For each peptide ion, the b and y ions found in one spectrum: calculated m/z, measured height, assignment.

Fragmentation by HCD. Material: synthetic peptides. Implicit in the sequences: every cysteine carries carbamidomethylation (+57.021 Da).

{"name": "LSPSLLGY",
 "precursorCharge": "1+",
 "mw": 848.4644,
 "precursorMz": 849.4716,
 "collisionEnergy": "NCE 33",
 "m_z": [298.176, 649.356, 498.292, 385.208, 201.123, 352.187, 611.376, 465.271, 239.103, 182.081, 668.398],
 "int": [100, 73, 24, 13, 11, 8, 8, 6, 5, 4, 2],
 "annotation": ["b3", "y6", "b5", "b4", "b2", "y3", "b6", "y4", "y2", "y1", "b7"]}

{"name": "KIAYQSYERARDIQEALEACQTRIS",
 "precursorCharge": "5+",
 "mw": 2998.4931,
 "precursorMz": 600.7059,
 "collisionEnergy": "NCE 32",
 "m_z": [604.341, 641.662, 476.283, 722.371, 617.983, 679.357, 961.990, 764.372, 375.235, 106.050, 746.050, 1018.532, 382.690, 1083.053, 741.378, 926.471, 835.409, 242.186, 427.724, 574.969, 219.134, 302.674, 313.223, 570.296, 817.396, 1118.572, 238.645, 418.208, 797.920, 842.080, 861.950, 964.452, 532.283, 703.341],
 "int": [100, 95, 86, 65, 41, 41, 32, 27, 20, 18, 17, 17, 16, 16, 14, 11, 10, 9, 6, 6, 4, 3, 3, 3, 3, 3, 2, 2, 2, 2, 2, 2, 1, 1],
 "annotation": ["y5", "b16+++", "y4", "b18+++", "b15+++", "b17+++", "b16++", "y6", "y3", "y1", "b19+++", "b17++", "y6++", "b18++", "b12++", "b15++", "y7", "b2", "b7++", "b14+++", "y2", "y5++", "b3", "b9++", "y14++", "b19++", "y4++", "y7++", "b13++", "y21+++", "b14++", "y8", "b13+++", "y12++"]}

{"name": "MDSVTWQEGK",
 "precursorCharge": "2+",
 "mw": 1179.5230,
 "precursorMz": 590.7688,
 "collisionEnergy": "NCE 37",
 "m_z": [247.075, 748.362, 147.113, 333.177, 647.315, 204.134, 461.235, 334.107, 1049.490, 934.463],
 "int": [100, 77, 76, 66, 52, 47, 38, 17, 17, 16],
 "annotation": ["b2", "y6", "y1", "y3", "y5", "y2", "y4", "b3", "y9", "y8"]}

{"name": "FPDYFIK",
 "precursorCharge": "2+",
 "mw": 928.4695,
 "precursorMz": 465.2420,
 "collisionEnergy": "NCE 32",
 "m_z": [391.708, 782.408, 685.356, 523.219, 147.113, 570.329, 260.197, 407.265, 245.128, 360.155],
 "int": [100, 71, 50, 44, 40, 31, 20, 13, 5, 4],
 "annotation": ["y6++", "y6", "y5", "b4", "y1", "y4", "y2", "y3", "b2", "b3"]}

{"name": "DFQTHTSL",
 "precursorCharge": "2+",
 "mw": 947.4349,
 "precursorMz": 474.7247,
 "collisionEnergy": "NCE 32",
 "m_z": [686.347, 457.241, 558.288, 132.102, 263.103, 110.071, 219.134, 730.315, 320.182, 391.161, 409.177, 817.348, 629.268, 417.211, 492.209, 343.677],
 "int": [100, 92, 82, 78, 65, 38, 37, 18, 17, 17, 15, 15, 14, 10, 9, 5],
 "annotation": ["y6", "y4", "y5", "y1", "b2", "imm H", "y2", "b6", "y3", "b3", "b7++", "b7", "b5", "y7++", "b4", "y6++"]}

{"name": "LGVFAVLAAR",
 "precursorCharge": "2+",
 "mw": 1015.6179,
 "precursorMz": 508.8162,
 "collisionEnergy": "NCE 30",
 "m_z": [747.451, 600.383, 529.346, 430.277, 270.181, 903.541, 171.113, 317.193, 846.520, 488.287, 246.156, 175.119, 374.229, 417.250],
 "int": [100, 73, 50, 37, 28, 25, 21, 15, 8, 7, 5, 4, 3, 3],
 "annotation": ["y7", "y6", "y5", "y4", "b3", "y9", "b2", "y3", "y8", "b5", "y2", "y1", "y7++", "b4"]}

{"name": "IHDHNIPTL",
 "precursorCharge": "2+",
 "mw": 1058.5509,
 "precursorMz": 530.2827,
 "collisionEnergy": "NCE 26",
 "m_z": [330.202, 730.363, 464.735, 617.279, 365.685, 414.212, 233.150, 473.741, 251.150, 132.102, 309.143, 503.236, 809.415, 928.464, 443.286, 946.474],
 "int": [100, 98, 26, 22, 18, 17, 8, 7, 5, 4, 4, 3, 3, 3, 2, 2],
 "annotation": ["y3", "b6", "b8++", "b5", "b6++", "b7++", "y2", "y8++", "b2", "y1", "b5++", "b4", "y7", "b8", "y4", "y8"]}

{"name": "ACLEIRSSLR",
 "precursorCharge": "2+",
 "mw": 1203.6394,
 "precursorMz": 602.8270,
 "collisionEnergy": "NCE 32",
 "m_z": [175.119, 232.075, 366.230, 1030.535, 462.267, 345.159, 474.202, 487.293, 567.308, 917.451, 743.387, 375.235, 288.203, 430.751, 587.286, 830.419, 618.368, 731.452, 860.495],
 "int": [100, 85, 85, 39, 30, 18, 18, 15, 15, 13, 9, 7, 6, 4, 4, 4, 3, 3, 3],
 "annotation": ["y1", "b2", "y6++", "b9", "y4", "b3", "b4", "y8++", "y9++", "b8", "b6", "y3", "y2", "y7++", "b5", "b7", "y5", "y6", "y7"]}

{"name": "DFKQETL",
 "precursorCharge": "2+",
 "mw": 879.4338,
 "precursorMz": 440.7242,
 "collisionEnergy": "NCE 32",
 "m_z": [132.102, 618.346, 519.256, 648.299, 233.150, 749.346, 263.103, 391.198, 375.177],
 "int": [100, 46, 34, 32, 31, 20, 16, 16, 5],
 "annotation": ["y1", "y5", "b4", "b5", "y2", "b6", "b2", "b3", "b6++"]}

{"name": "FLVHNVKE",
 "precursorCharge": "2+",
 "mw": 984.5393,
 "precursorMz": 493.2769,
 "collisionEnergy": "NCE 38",
 "m_z": [626.326, 276.155, 261.160, 611.330, 148.060, 725.394, 313.666, 489.267, 497.287],
 "int": [100, 95, 87, 69, 65, 62, 51, 49, 29],
 "annotation": ["y5", "y2", "b2", "b5", "y1", "y6", "y5++", "y4", "b4"]}

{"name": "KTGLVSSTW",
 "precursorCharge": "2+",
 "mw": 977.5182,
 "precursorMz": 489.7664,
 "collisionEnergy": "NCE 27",
 "m_z": [205.097, 774.436, 499.324, 306.145, 673.388, 586.356, 400.255, 480.209, 230.150, 393.177, 579.277],
 "int": [100, 94, 37, 36, 22, 16, 10, 8, 3, 3, 3],
 "annotation": ["y1", "b8", "b5", "y2", "b7", "b6", "b4", "y4", "b2", "y3", "y5"]}

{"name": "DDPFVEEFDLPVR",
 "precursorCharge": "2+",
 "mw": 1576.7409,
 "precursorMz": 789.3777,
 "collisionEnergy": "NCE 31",
 "m_z": [1004.505, 1103.573, 484.324, 328.114, 371.240, 875.462, 475.182, 674.351, 746.420, 574.251, 599.351, 175.119, 1250.642, 703.293, 231.061, 832.336],
 "int": [100, 51, 45, 38, 34, 34, 27, 27, 25, 18, 16, 15, 14, 6, 5, 5],
 "annotation": ["y8", "y9", "y4", "b3", "y3", "y7", "b4", "y11++", "y6", "b5", "y5", "y1", "y10", "b6", "b2", "b7"]}